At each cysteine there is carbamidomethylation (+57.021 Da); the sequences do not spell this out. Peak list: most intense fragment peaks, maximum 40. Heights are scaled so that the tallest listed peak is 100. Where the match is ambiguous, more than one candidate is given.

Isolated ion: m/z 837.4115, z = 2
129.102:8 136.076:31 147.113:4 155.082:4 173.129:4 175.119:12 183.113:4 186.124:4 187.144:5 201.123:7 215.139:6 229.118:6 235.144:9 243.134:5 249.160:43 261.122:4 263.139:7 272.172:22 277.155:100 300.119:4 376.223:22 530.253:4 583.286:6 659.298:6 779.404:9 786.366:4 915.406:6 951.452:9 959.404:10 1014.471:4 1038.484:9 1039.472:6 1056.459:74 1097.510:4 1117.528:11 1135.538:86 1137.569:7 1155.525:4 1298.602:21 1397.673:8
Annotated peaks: 175.119 is y1, 583.286 is y5, 779.404 is y7, 951.452 is y9, 1038.484 is y10, 1135.538 is y11, 1298.602 is y12, 1397.673 is y13, 277.155 is b2, 376.223 is b3, 1117.528 is y11-H2O, 249.160 is a2, 155.082 is int(GP), 235.144 is int(YV-CO), 261.122 is int(YP), 263.139 is int(YV), 300.119 is int(PSD), 136.076 is Imm-Y
Match: IYVYPSDGPVSASYR [near certain]
Chemical formula: C77H112N18O24
Theoretical neutral mass: 1672.8097 Da
Precursor error: -0.7 ppm
Bond coverage: 8 of 14
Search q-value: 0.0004
Neutral mass: 1672.808 Da
Residues the ladder does not order: I1-Y2, D7-G8, P9-V10, S11-Y14

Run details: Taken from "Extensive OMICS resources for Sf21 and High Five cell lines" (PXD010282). The study's record names Spodoptera frugiperda and Trichoplusia ni. Sample details: strain: Sf21; material: cells; extract: tryptic peptides, high pH reversed-phase prefractionated; method: MaxQuant Andromeda peak list, HCD FTMS. Cleaved with trypsin. Peaks come from MaxQuant's processed lists, in which most multiply charged fragments are given as 1+.